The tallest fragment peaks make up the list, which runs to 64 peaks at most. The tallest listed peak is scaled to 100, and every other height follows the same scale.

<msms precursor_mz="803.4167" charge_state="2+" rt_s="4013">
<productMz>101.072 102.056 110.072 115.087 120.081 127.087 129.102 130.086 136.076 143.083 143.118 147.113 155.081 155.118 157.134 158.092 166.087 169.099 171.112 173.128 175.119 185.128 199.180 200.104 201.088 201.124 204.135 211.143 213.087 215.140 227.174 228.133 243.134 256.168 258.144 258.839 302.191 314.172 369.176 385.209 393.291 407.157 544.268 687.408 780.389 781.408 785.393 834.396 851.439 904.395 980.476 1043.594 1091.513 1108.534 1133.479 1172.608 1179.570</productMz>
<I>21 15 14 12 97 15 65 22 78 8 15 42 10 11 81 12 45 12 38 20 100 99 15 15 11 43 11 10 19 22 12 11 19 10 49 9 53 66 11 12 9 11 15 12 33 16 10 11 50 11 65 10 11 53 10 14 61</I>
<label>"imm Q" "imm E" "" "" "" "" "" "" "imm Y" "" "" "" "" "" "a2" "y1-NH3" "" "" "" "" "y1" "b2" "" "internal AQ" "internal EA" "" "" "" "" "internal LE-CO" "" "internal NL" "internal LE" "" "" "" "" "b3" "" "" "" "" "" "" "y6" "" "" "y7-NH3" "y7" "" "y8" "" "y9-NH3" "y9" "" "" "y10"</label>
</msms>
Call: ALELAQEASNLYQR
Assignment confidence: 99%
Monoisotopic mass: 1604.8158 Da; Mass error: +1.9 ppm; Explained intensity: 51%; Backbone bonds with an ion: 8 of 13; Measured neutral mass: 1604.819 Da

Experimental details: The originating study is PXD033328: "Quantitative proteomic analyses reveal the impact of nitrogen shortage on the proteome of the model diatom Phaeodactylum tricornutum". The sample was prepared from Phaeodactylum tricornutum. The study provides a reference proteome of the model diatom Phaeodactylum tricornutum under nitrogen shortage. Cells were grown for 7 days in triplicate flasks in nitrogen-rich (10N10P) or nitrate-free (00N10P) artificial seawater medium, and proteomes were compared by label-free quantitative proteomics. Sample details: strain: Pt1 CCMP2561; material: cells; time: 7 days. The protease used was trypsin. Spectra were acquired by HCD fragmentation; the instrument was Q Exactive HF.